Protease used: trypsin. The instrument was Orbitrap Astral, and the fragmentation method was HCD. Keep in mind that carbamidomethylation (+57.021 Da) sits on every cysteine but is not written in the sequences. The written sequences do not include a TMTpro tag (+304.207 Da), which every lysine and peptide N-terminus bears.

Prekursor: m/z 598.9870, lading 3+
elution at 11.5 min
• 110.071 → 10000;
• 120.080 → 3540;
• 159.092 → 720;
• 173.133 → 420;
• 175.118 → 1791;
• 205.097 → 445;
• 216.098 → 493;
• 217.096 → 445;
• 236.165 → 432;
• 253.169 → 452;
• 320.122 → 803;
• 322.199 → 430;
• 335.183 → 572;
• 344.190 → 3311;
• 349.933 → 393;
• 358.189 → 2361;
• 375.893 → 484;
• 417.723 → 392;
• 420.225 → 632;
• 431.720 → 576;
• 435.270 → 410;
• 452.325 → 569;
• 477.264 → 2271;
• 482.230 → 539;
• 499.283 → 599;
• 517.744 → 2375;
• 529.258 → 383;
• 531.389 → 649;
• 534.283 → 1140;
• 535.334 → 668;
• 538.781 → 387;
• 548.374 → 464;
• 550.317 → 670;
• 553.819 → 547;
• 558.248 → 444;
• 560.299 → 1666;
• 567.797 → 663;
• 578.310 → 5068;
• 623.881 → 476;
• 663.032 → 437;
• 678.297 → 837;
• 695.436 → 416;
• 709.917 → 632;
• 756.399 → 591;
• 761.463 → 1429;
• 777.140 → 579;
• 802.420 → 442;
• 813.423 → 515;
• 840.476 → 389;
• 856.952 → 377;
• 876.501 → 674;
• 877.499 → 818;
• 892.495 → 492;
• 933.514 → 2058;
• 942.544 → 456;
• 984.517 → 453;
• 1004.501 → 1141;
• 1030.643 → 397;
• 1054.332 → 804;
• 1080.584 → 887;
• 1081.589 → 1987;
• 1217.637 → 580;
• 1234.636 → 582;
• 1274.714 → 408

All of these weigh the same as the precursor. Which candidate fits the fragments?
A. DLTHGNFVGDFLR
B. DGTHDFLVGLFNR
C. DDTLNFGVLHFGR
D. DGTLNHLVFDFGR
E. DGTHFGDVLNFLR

Choose E, DGTHFGDVLNFLR.

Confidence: secure
Peak assignments: 175.118 -> y1, 435.270 -> y3, 761.463 -> y6, 876.501 -> y7, 933.514 -> y8, 1080.584 -> y9, 1217.637 -> y10, 477.264 -> b2, 578.310 -> b3, 358.189 -> b4 2+, 431.720 -> b5 2+, 517.744 -> b7 2+, 560.299 -> b3-H2O, 550.317 -> a3, 205.097 -> internal-FG, 320.122 -> internal-FGD, 110.071 -> imm H, 120.080 -> imm F